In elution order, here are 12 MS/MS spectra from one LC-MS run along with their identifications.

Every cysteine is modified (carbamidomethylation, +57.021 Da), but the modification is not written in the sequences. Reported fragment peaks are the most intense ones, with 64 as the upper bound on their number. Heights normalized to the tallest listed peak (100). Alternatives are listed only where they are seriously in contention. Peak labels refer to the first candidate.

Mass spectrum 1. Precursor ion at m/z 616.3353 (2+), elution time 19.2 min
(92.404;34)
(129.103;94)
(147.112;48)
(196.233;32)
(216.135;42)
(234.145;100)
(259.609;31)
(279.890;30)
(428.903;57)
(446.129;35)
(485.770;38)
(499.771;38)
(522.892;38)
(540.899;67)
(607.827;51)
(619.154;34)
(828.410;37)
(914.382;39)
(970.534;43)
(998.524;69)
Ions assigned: y1-H2O+ (129.10), y1+ (147.11), y2-H2O+ (216.14), y2+ (234.15), b9++ (499.77), parent-NH3++ (607.83), b7+ (828.41), a9+ (970.53), b9+ (998.52)
Proposed peptide: KGDRLEEGISK
Chance of being right: 90%
Monoisotopic mass: 1230.6568 Da
Protein match: Glutamate-1-semialdehyde 2,1-aminomutase (hemL, A0ABM5LZJ0)
Protein positions: 329-339

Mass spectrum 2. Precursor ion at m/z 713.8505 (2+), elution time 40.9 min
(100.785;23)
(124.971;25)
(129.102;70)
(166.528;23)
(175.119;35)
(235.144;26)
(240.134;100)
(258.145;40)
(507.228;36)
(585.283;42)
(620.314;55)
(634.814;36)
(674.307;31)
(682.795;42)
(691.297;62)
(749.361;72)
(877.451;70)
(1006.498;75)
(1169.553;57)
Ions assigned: y1+ (175.12), b3-H2O+ (240.13), b3+ (258.15), y4+ (507.23), y9++ (585.28), y5+ (620.31), y10++ (634.81), y6+ (749.36), y7+ (877.45), y8+ (1006.50), y9+ (1169.55)
Proposed peptide: GTVYEKELCTAR
Chance of being right: 99%
Monoisotopic mass: 1425.6922 Da
Protein match: Cell wall endopeptidase (BATR1942_04180, A0ABN3Z7I6)
Protein positions: 280-291

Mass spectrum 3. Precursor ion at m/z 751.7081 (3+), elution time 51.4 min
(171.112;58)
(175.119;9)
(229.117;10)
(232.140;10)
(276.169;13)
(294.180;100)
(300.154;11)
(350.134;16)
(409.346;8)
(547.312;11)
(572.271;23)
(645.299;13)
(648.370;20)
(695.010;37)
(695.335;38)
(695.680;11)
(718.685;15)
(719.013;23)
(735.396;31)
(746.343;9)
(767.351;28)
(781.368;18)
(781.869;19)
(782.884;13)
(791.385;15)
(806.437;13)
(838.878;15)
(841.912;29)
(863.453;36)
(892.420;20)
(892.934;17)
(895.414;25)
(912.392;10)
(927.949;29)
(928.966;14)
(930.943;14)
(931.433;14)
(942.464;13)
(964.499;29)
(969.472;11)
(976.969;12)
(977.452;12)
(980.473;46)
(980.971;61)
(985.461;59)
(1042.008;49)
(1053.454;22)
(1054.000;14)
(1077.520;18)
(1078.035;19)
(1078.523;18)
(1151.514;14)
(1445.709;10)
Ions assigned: b2+ (171.11), int LD (229.12), y2-H2O+ (276.17), y2+ (294.18), int ALD (300.15), y4+ (572.27), y18+++ (695.01), y19+++ (718.69), y19+++ M+1 (719.01), y13++ (791.39), y14++ (841.91), y15++ (892.42), y16++ (927.95), y7+ (942.46), b18++ (980.47), b18++ M+1 (980.97), y17++ (985.46), y18++ (1042.01), b19++ (1054.00), y19++ (1077.52)
Proposed peptide: VALDATTHSTAKDRVDYDFK
Chance of being right: 99%
Monoisotopic mass: 2252.1073 Da
Protein match: Uncharacterized protein (BATR1942_03655, A0ABM5LV06)
Protein positions: 92-111

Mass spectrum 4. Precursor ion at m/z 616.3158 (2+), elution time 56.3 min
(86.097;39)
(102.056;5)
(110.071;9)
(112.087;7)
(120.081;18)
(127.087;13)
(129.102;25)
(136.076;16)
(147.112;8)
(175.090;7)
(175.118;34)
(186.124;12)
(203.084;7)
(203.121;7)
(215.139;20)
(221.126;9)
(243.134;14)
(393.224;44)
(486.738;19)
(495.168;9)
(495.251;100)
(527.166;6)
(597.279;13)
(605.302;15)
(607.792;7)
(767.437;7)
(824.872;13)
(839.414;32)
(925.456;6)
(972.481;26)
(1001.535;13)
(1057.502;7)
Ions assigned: imm(L/I) (86.10), imm(E) (102.06), imm(R-NH3) (112.09), imm(F) (120.08), y1+ (175.12), a2+ (215.14), b2+ (243.13), y3+ (393.22), y8-NH3++ (486.74), y8++ (495.25), int PMRPD (597.28), y5+ (605.30), b7+ (839.41), b9+ (1057.50)
Proposed peptide: IEPMRPDAFR
Chance of being right: 90%
Monoisotopic mass: 1230.6179 Da
Protein match: Ribonuclease (BATR1942_07150, A0ABM5LWV3)
Protein positions: 306-315

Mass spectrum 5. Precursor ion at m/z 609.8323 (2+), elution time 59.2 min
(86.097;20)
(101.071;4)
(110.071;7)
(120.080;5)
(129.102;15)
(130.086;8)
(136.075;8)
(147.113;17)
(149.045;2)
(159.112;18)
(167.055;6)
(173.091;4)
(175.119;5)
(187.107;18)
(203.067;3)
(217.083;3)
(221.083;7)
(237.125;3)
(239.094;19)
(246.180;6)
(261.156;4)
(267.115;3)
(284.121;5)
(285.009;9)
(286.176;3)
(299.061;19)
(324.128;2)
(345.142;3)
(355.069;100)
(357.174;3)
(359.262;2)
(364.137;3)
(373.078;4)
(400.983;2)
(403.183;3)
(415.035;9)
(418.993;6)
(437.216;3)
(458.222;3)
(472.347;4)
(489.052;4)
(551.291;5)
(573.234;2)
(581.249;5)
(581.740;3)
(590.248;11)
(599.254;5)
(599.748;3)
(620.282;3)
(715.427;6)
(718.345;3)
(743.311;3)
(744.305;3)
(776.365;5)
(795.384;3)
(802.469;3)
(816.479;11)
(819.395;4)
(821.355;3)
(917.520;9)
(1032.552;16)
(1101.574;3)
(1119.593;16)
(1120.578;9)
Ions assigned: imm(L/I) (86.10), y1-H2O+ (129.10), y1-NH3+ (130.09), y1+ (147.11), a2+ (159.11), b2+ (187.11), y2+ (246.18), b3-H2O+ (284.12), int TNE (345.14), int NEL (357.17), y3+ (359.26), b4+ (403.18), int TNEL (458.22), y4+ (472.35), y10-H2O++ (551.29), y6+ (715.43), y7+ (816.48), y8+ (917.52), y9+ (1032.55), y10-H2O+ (1101.57), y10+ (1119.59)
Proposed peptide: VSDTTNELLVK
Chance of being right: 99%
Monoisotopic mass: 1217.6503 Da
Protein match: Tellurite resistance protein (BATR1942_18740, A0ABM5M3D6)
Protein positions: 306-316

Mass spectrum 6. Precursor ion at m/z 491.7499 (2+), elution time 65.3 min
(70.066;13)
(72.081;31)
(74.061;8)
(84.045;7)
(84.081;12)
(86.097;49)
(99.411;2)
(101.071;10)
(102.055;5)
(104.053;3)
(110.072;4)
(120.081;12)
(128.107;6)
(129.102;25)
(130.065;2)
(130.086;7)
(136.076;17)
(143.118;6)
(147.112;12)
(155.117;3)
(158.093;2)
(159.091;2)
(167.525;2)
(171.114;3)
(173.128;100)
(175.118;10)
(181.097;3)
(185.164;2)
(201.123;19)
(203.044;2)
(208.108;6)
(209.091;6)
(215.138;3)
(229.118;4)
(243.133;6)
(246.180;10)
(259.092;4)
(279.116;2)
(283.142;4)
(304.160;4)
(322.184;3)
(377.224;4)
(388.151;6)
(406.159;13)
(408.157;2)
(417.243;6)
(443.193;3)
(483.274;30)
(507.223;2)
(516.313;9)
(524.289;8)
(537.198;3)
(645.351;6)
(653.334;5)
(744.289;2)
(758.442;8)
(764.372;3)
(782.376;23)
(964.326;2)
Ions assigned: imm(V) (72.08), a1+ (74.06), imm(E-H2O) (84.05), imm(K-NH3) (84.08), imm(E) (102.06), imm(M) (104.05), imm(F) (120.08), y1-H2O+ (129.10), y1-NH3+ (130.09), y1+ (147.11), a2+ (173.13), b2+ (201.12), int VE (229.12), y2+ (246.18), int EE (259.09), int FM (279.12), y3+ (377.22), int EEF-H2O (388.15), int EEF (406.16), int EFM (408.16), int EFMV (507.22), y4+ (524.29), int EEFM (537.20), y5+ (653.33), y6-H2O+ (764.37), y6+ (782.38)
Proposed peptide: TVEEFMVK
Chance of being right: 99%
Monoisotopic mass: 981.4841 Da
Protein match: Stage V sporulation protein AF (BATR1942_09970, A0ABM5LYJ0)
Protein positions: 220-227

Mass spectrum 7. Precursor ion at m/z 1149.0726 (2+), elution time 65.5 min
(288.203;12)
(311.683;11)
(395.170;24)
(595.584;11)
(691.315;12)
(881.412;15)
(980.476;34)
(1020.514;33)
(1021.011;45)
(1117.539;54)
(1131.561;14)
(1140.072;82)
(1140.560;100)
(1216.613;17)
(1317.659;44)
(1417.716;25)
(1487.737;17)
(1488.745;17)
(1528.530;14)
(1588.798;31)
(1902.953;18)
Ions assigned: y2+ (288.20), b3+ (395.17), b7-H2O+ (691.32), b9+ (881.41), b10+ (980.48), y20++ (1020.51), y20++ M+1 (1021.01), y10+ (1117.54), parent-H2O++ (1140.07), parent-NH3++ (1140.56), y11+ (1216.61), y12+ (1317.66), y15+ (1588.80), y19+ (1902.95)
Proposed peptide: EQHGGSITAVTVGGEEAEKELR
Chance of being right: 90%
Monoisotopic mass: 2296.1295 Da
Protein match: Electron transfer flavoprotein subunit beta (BATR1942_12025, A0ABM5LZL8)
Protein positions: 49-70

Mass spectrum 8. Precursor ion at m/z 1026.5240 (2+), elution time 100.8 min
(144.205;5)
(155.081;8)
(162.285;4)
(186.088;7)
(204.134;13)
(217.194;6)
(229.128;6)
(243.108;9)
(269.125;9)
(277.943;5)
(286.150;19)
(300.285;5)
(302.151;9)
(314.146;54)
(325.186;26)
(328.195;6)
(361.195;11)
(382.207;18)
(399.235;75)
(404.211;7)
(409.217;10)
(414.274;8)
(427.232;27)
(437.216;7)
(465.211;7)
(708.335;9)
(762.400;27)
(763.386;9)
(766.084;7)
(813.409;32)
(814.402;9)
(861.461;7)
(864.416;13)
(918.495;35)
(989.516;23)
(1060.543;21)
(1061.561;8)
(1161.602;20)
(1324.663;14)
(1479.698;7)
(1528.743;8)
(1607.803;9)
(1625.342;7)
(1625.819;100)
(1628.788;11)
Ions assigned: int PG (155.08), b3+ (186.09), y2+ (204.13), int GGAG (243.11), a5+ (286.15), int PGF (302.15), b5+ (314.15), int GIPG (325.19), a6+ (399.24), y4+ (404.21), b6-H2O+ (409.22), b6+ (427.23), int PGFY (465.21), y8+ (762.40), y17++ (813.41), y9+ (861.46), y10+ (918.50), y11+ (989.52), y12+ (1060.54), y13+ (1161.60), y14+ (1324.66), y16+ (1528.74), y17-H2O+ (1607.80), y17+ (1625.82)
Proposed peptide: AGGAGIPGFYTAAGVGTTVAEGK
Chance of being right: 99%
Monoisotopic mass: 2051.0324 Da
Protein match: ScoA (BATR1942_17515, A0ABN3ZFS5)
Protein positions: 111-133

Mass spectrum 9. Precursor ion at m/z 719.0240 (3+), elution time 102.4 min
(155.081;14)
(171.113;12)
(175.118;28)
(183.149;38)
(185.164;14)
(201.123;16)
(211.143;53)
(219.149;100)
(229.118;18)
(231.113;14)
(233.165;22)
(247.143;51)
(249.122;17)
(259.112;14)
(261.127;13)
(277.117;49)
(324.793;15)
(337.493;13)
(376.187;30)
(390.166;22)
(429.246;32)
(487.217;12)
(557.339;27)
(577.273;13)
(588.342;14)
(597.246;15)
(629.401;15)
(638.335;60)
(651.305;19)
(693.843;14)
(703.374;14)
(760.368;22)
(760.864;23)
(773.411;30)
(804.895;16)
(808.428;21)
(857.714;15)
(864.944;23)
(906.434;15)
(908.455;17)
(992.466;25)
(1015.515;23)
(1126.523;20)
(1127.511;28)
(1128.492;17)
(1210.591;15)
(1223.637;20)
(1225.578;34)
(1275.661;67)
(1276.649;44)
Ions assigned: y2-NH3+ (201.12), a2+ (219.15), b2+ (247.14), b3+ (376.19), int EPY (390.17), y4+ (429.25), y5+ (557.34), y11++ (638.34), y12-H2O++ (693.84), y13++ (760.37), y13++ M+1 (760.86), y7+ (773.41), y11+ (1275.66)
Proposed peptide: VFEFIDEPYELTDKPNAK
Chance of being right: 90%
Monoisotopic mass: 2154.0521 Da
Protein match: ABC transporter ATP-binding protein (BATR1942_01920, A0ABN3Z6U8)
Protein positions: 315-332

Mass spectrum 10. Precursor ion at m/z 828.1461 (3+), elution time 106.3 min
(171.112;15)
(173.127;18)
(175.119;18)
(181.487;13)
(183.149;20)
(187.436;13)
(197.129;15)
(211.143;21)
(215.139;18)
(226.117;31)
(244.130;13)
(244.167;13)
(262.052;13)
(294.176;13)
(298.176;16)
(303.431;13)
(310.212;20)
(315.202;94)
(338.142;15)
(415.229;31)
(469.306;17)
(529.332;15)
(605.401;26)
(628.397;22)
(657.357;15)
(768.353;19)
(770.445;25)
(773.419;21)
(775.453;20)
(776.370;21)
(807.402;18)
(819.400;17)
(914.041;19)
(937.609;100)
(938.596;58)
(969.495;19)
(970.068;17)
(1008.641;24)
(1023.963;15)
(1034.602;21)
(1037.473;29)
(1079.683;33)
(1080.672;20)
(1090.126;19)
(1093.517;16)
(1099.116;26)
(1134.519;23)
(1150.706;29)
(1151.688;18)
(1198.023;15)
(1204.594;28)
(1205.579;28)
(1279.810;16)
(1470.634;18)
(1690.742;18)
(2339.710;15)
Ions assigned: y3-NH3+ (298.18), int PIV (310.21), y3+ (315.20), b4+ (415.23), y9++ (469.31), y5+ (529.33), y6+ (628.40), b6+ (657.36), b7+ (770.45), b15++ (773.42), y22+++ (775.45), y9+ (937.61), y19++ (970.07), y10+ (1008.64), y20++ (1034.60), y11+ (1079.68), y21-NH3++ (1090.13), y12+ (1150.71)
Proposed peptide: SAKQELLTFADKAAAPIVVTLPAK
Chance of being right: 90%
Monoisotopic mass: 2481.4207 Da
Protein match: Pyruvate oxidase (BATR1942_20900, A0ABN3ZHM6)
Protein positions: 216-239

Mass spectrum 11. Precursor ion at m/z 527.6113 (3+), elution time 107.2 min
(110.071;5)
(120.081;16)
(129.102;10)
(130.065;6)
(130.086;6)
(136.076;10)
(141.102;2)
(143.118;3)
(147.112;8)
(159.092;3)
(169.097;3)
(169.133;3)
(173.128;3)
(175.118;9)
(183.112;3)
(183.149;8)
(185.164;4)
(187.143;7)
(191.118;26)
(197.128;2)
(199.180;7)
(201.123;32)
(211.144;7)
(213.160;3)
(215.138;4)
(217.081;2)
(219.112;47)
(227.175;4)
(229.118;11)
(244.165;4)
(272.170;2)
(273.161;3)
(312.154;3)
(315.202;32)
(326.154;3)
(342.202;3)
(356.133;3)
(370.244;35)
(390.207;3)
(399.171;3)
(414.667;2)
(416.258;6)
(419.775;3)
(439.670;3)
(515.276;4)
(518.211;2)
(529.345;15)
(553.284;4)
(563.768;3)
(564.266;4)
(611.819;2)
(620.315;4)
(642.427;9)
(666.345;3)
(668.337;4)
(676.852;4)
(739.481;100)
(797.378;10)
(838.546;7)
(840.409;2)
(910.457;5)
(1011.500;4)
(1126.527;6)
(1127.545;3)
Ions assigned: imm(Y) (136.08), y1+ (175.12), a2+ (201.12), b2+ (229.12), y5-NH3++ (326.15), b3+ (342.20), y9++ (563.77), y9++ M+1 (564.27), y10++ (620.32), y5+ (668.34), y11++ (676.85), y6+ (797.38), y7+ (910.46), y8+ (1011.50), y9+ (1126.53)
Proposed peptide: DILLDTIEDSYKR
Chance of being right: 99%
Monoisotopic mass: 1579.8094 Da
Protein match: RNA helicase (BATR1942_21115, A0ABM5M4F1)
Protein positions: 267-279

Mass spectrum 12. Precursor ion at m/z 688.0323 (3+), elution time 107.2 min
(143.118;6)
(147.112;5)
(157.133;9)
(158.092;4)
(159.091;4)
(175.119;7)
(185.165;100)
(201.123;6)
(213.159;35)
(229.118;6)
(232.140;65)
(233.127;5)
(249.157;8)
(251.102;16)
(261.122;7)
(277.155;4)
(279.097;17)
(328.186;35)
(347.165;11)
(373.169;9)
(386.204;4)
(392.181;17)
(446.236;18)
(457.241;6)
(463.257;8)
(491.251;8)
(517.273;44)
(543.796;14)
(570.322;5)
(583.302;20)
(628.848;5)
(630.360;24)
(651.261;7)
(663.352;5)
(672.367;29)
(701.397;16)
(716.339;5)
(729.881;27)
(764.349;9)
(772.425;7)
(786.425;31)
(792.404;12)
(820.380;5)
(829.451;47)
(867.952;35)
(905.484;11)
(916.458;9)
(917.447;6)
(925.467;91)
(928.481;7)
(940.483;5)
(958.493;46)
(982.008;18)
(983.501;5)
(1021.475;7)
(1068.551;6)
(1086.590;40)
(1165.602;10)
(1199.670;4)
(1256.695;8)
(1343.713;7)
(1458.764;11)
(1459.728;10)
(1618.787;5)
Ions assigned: y1-NH3+ (158.09), y1+ (175.12), a2+ (185.17), int LD-CO (201.12), b2+ (213.16), int LD (229.12), y2+ (232.14), int YI-CO (249.16), int DY-CO (251.10), int YI (277.16), int DY (279.10), b3+ (328.19), y3+ (347.17), int IDSG (373.17), int KEGA (386.20), int LDY (392.18), y4+ (446.24), a4+ (463.26), b4+ (491.25), y5+ (517.27), y11++ (543.80), y13++ (628.85), y6+ (630.36), y14++ (672.37), y7+ (701.40), y15++ (729.88), y8+ (772.43), y16++ (786.43), y9+ (829.45), y17++ (867.95), y18-H2O++ (916.46), y18++ (925.47), y10-H2O+ (940.48), y10+ (958.49), y19++ (982.01), y11+ (1086.59), y12+ (1199.67), y13+ (1256.70), y14+ (1343.71), y15+ (1458.76)
Proposed peptide: VLDYIDSGIKEGAALAVDGR
Chance of being right: 99%
Monoisotopic mass: 2061.0742 Da
Protein match: Malonate-semialdehyde dehydrogenase (iolA, A0ABN3Z6U2)
Protein positions: 337-356

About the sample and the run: Organism(s): Bacillus atrophaeus ATCC 9372. The digesting enzyme was trypsin. Tandem mass spectra were obtained on Q Exactive HF.